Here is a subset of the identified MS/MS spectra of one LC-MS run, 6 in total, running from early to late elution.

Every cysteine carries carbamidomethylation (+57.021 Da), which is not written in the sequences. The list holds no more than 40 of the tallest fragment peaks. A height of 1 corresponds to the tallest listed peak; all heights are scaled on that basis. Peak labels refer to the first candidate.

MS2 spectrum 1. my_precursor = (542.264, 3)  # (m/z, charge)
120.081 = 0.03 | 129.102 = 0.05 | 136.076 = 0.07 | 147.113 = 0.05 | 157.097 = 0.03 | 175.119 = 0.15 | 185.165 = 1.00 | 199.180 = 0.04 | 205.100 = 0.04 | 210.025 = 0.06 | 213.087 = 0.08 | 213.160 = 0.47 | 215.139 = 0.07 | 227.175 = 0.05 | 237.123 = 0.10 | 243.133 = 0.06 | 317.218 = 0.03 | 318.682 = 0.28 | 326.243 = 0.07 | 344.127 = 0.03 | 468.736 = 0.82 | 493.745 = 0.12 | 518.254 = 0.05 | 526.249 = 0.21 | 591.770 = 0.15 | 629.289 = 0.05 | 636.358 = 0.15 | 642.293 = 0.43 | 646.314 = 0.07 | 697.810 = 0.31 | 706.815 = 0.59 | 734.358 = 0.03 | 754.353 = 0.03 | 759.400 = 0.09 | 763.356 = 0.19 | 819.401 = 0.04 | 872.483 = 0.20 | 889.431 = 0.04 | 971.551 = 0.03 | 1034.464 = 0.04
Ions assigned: 175.119: y1 +R | 636.358: y5 | 318.682: y5^2 | 468.736: y9^2 | 526.249: y10^2 +D | 591.770: y11^2 +M | 642.293: y12^2 +T | 706.815: y13^2 +E | 763.356: y14^2 +L | 213.160: b2 +VL | 734.358: y6-NH3 | 1034.464: y10-NH3 | 697.810: y13-H2O^2 | 754.353: y14-H2O^2 | 185.165: a2 | 215.139: LE-CO internal | 243.133: LE internal | 120.081: immonium F
Assignment: VLETMDGGADTGFRR, firm, 99%
PTMs: none
Monoisotopic mass: 1623.7675 Da
Intensity explained: 78%
Cleavages seen: 8 of 14

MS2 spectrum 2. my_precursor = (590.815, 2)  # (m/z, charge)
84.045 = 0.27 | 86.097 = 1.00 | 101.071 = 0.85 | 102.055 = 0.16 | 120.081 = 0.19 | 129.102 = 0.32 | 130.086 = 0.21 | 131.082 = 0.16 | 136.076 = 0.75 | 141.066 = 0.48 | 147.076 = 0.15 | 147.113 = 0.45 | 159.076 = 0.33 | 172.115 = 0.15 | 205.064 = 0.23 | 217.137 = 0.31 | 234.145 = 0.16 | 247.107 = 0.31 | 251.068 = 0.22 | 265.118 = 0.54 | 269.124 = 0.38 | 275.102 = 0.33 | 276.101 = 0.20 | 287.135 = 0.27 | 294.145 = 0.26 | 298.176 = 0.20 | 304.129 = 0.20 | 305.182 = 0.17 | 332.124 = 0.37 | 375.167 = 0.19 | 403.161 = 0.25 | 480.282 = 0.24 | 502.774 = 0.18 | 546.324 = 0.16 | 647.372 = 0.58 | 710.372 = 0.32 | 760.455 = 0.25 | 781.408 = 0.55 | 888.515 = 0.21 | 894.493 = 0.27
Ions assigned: 147.113: y1 +K | 480.282: y4 +YGI | 710.372: y6 +TE | 781.408: y7 +A | 894.493: y8 +L | 159.076: b2 +GT | 287.135: b3 +Q | 129.102: y1-H2O | 130.086: y1-NH3 | 502.774: y9-H2O^2 | 141.066: b2-H2O | 269.124: b3-H2O | 131.082: a2 | 84.045: immonium E-H2O | 86.097: immonium L/I | 101.071: immonium Q | 102.055: immonium E | 136.076: immonium Y
Assignment: GTQLATEYGIK, firm, 99%
PTMs: none
Monoisotopic mass: 1179.6136 Da
Intensity explained: 56%
Cleavages seen: 6 of 10

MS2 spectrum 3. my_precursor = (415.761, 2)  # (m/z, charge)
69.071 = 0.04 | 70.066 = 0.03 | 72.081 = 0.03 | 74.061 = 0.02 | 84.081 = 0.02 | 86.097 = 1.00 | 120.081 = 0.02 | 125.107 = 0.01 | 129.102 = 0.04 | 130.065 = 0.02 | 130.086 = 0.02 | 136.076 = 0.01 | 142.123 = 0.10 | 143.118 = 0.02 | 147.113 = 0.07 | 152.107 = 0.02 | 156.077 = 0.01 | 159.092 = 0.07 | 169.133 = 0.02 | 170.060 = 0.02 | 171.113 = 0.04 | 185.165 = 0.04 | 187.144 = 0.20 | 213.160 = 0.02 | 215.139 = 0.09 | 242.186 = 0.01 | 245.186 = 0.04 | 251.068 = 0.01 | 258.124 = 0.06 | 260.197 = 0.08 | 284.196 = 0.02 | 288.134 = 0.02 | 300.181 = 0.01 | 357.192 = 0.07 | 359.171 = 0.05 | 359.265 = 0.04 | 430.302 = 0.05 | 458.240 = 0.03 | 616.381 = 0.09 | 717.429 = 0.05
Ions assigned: 147.113: y1 +K | 260.197: y2 +I | 359.265: y3 +V | 430.302: y4 +A | 616.381: y5 +W | 717.429: y6 +T | 215.139: b2 +IT | 129.102: y1-H2O | 130.086: y1-NH3 | 242.186: y2-H2O | 300.181: y5-NH3^2 | 187.144: a2 | 143.118: AV-CO internal | 171.113: AV internal | 185.165: VI-CO internal | 213.160: VI internal | 258.124: WA internal | 284.196: AVI internal | 288.134: TW internal | 357.192: WAV internal | 359.171: TWA internal | 458.240: TWAV internal | 72.081: immonium V | 74.061: immonium T | 84.081: immonium K-NH3 | 86.097: immonium L/I | 159.092: immonium W
Assignment: ITWAVIK, firm, 99%
PTMs: none
Monoisotopic mass: 829.5062 Da
Intensity explained: 87%
Cleavages seen: 6 of 6

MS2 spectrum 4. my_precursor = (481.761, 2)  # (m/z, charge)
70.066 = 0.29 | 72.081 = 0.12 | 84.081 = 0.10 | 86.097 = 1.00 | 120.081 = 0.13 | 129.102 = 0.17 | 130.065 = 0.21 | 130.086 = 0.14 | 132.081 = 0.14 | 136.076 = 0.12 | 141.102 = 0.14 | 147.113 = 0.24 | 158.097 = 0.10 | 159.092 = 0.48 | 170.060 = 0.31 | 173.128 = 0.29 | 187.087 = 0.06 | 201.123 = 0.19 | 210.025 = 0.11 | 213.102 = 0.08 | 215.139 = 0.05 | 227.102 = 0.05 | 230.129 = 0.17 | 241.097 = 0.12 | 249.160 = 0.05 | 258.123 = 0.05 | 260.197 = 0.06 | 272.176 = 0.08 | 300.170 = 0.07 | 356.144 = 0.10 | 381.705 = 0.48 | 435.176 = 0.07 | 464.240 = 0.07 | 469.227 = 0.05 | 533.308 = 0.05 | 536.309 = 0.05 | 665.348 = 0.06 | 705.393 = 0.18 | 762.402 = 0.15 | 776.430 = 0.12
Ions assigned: 147.113: y1 +K | 260.197: y2 +I | 533.308: y4 +SW | 705.393: y6 +TA | 776.430: y7 +A | 258.123: b2 +WA | 129.102: y1-H2O | 130.086: y1-NH3 | 230.129: a2 | 84.081: immonium K-NH3 | 86.097: immonium L/I | 159.092: immonium W
Assignment: WATASWIK, firm, 98%
PTMs: none
Monoisotopic mass: 961.5022 Da
Intensity explained: 43%
Cleavages seen: 5 of 7

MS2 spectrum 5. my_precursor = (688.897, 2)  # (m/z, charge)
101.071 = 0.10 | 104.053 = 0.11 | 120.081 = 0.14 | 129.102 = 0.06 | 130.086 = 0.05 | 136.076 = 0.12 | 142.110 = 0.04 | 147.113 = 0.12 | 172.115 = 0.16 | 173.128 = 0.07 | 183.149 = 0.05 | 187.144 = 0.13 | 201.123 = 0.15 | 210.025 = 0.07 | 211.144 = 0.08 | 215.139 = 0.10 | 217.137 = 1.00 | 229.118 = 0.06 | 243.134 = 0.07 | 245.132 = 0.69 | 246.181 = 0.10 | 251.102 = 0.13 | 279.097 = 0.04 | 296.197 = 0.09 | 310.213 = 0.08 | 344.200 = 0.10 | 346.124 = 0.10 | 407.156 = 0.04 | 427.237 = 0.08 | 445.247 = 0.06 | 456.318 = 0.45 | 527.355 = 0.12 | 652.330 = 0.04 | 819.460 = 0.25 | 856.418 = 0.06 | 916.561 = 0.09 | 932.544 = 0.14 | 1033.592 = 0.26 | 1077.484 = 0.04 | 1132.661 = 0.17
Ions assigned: 147.113: y1 +K | 246.181: y2 +V | 456.318: y4 +PI | 527.355: y5 +A | 819.460: y7 +EY | 932.544: y8 +L | 1033.592: y9 +T | 1132.661: y10 +V | 245.132: b2 +MI | 344.200: b3 +V | 445.247: b4 +T | 129.102: y1-H2O | 130.086: y1-NH3 | 427.237: b4-H2O | 217.137: a2 | 173.128: VT-CO internal | 183.149: PI-CO internal | 187.144: TL-CO internal | 201.123: VT internal | 211.144: PI internal | 215.139: TL internal | 243.134: LE internal | 310.213: PIV internal | 104.053: immonium M | 136.076: immonium Y
Assignment: MIVTLEYAPIVK, firm, 99%
PTMs: none
Monoisotopic mass: 1375.7785 Da
Intensity explained: 79%
Cleavages seen: 8 of 11

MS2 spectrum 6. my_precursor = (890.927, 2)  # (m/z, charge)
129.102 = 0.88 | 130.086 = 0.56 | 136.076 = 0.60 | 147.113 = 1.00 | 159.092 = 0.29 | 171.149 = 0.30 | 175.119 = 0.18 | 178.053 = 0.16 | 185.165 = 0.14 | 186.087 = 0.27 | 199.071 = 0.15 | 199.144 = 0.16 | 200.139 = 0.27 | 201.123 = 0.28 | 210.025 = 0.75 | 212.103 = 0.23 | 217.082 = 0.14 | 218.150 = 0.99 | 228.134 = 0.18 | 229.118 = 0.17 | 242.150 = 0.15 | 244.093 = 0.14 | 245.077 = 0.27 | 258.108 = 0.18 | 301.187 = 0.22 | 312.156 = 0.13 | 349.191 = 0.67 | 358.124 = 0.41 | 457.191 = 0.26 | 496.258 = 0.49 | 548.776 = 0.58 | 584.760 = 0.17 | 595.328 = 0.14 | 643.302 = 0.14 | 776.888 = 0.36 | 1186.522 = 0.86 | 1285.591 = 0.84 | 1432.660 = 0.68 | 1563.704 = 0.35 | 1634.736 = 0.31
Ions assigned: 147.113: y1 +K | 218.150: y2 +A | 349.191: y3 +M | 496.258: y4 +F | 595.328: y5 +V | 548.776: y9^2 | 776.888: y13^2 | 358.124: b3 +(ac)-ADE | 457.191: b4 +V | 1186.522: b10 | 1285.591: b11 +V | 643.302: b11^2 | 1432.660: b12 +F | 1563.704: b13 +M | 1634.736: b14 +A | 129.102: y1-H2O | 130.086: y1-NH3 | 200.139: y2-H2O | 201.123: y2-NH3 | 584.760: b10-H2O^2 | 199.071: ES-H2O internal | 217.082: ES internal | 229.118: EV internal | 245.077: DE internal
Assignment: (ac)-ADEVLDRESEVFMAK, firm, 99%
PTMs: acetylation on the N-terminus
Monoisotopic mass: 1779.8349 Da
Intensity explained: 73%
Cleavages seen: 9 of 14

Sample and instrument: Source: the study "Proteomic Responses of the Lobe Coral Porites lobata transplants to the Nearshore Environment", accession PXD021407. Species sampled: Porites lobata. Recorded for this sample: material: coral fragment; extract: host S9 post-mitochondrial protein fraction, tryptic digest. The proteins were cleaved with trypsin. Precursors were fragmented using HCD; instrument: Q Exactive.